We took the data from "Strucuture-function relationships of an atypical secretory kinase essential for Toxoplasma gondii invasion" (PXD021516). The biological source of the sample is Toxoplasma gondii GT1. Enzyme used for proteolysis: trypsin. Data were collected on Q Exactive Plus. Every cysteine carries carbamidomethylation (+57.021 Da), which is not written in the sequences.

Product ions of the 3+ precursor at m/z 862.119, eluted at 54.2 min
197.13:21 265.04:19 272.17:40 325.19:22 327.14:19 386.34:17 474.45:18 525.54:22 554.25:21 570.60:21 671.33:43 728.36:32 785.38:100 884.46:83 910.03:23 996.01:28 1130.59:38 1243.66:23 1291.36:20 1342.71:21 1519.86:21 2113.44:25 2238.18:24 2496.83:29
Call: AGETGTAASATPVQVIFVVGNNDLPR (low, 60%)
Observed mass: 2583.335 Da
Assigned peaks:
ion	m/z
internal-PV	197.13
y2	272.17
internal-PVQ	325.19
y6	728.36
y7	785.38
y8	884.46
y10	1130.59
y11	1243.66
y12	1342.71